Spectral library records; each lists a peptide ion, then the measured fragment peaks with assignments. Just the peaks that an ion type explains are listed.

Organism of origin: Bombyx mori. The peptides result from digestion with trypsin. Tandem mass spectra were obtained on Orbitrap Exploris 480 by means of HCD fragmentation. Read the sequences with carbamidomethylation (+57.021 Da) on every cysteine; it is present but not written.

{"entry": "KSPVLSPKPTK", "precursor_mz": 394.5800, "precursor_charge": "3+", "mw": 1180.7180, "msms": [[129.103, 100, "y1-H2O"], [130.087, 26, "y1-NH3"], [147.113, 39, "y1"], [345.216, 16, "y3"], [483.804, 8, "y9(2+)"], [570.362, 13, "y5"], [657.396, 12, "y6"], [770.480, 12, "y7"]]}
Probability: 99%

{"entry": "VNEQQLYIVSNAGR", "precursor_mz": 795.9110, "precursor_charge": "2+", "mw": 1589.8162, "msms": [[175.119, 26, "y1"], [214.119, 32, "b2"], [244.094, 19, "internal NE"], [343.163, 21, "b3"], [372.152, 11, "internal NEQ"], [417.221, 11, "y4"], [504.254, 42, "y5"], [603.323, 49, "y6"], [716.408, 58, "y7"], [879.472, 100, "y8"], [992.556, 63, "y9"], [1120.615, 47, "y10"], [1248.677, 16, "y11"], [1377.719, 12, "y12"]]}
Probability: 90%

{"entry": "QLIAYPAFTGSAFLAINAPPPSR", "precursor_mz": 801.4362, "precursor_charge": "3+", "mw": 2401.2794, "msms": [[175.119, 11, "y1"], [214.156, 15, "a2"], [242.150, 14, "b2"], [277.159, 10, "y5(2+)"], [338.208, 12, "b3-NH3"], [355.233, 11, "b3"], [363.166, 7, "internal GSAF"], [409.246, 13, "b4-NH3"], [426.273, 7, "b4"], [456.259, 17, "y4"], [536.285, 9, "y5-NH3"], [553.311, 100, "y5"], [589.336, 9, "b5"], [624.348, 21, "y6"], [738.392, 39, "y7"], [757.429, 7, "b7"], [851.475, 25, "y8"], [904.495, 7, "b8"], [922.514, 31, "y9"], [1035.598, 11, "y10"], [1182.665, 10, "y11"], [1220.637, 6, "b12"]]}
Probability: 99%

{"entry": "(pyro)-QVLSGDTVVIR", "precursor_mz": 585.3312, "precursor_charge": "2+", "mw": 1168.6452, "msms": [[173.129, 23, "internal LS-CO"], [175.119, 47, "y1"], [183.113, 26, "a2"], [185.165, 15, "internal VL-CO"], [201.124, 23, "internal LS"], [213.161, 8, "internal VL"], [288.204, 18, "y2"], [324.193, 14, "b3"], [387.273, 26, "y3"], [411.227, 10, "b4"], [486.341, 15, "y4"], [587.390, 42, "y5"], [702.417, 21, "y6"], [759.438, 74, "y7"], [828.461, 13, "y8-H2O"], [846.470, 100, "y8"]]}
Probability: 99%